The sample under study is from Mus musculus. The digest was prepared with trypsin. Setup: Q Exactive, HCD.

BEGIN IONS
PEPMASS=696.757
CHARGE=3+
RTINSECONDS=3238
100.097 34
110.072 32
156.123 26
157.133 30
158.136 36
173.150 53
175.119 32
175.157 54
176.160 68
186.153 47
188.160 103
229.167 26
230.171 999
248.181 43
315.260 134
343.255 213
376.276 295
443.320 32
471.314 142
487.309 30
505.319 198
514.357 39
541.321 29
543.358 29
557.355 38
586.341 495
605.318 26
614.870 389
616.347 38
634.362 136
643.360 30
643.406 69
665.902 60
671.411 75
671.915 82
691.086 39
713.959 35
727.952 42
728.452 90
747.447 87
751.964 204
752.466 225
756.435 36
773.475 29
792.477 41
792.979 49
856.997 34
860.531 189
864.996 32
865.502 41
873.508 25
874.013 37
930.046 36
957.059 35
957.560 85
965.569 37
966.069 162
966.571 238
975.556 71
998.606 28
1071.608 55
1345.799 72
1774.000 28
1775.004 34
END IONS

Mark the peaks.
- y1, 376.276
- y2, 505.319
- y3, 634.362
- y4, 747.447
- y5, 860.531
- y6, 975.556
- y9 2+, 751.964
- y11 2+, 873.508
- b1, 343.255
- b2, 471.314
- b3, 586.341
- b4, 643.360
- b6 2+, 557.355
- b7 2+, 614.870
- b8 2+, 671.411
- b9 2+, 727.952
- b10 2+, 792.477
- b11 2+, 856.997
- y2-H2O, 487.309
- y3-H2O, 616.347
- y11-NH3 2+, 864.996
- a1, 315.260
- a2, 443.320
- parent-NH3 3+, 691.086
- whole tag, 230.171
- b8 2+ M+1, 671.915
- y9 2+ M+1, 752.466
- b10 2+ M+1, 792.979
- y11-NH3 2+ M+1, 865.502
- y11 2+ M+1, 874.013

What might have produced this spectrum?
- [+229.1629]-LQDGLK[+229.1629]DLLEEK[+229.1629], probability 99%

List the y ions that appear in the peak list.
y1, y2, y3, y4, y5, y6, y9 and y11.

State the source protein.
Kelch-like protein 41 (Klhl41, A2AUC9), residues 19 to 30.

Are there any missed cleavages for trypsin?
Uncut after K6; total 1.

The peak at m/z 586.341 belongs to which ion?
The peak at m/z 586.341 is the ion b3, which here means the first 3 residues (LQD), charge 1+.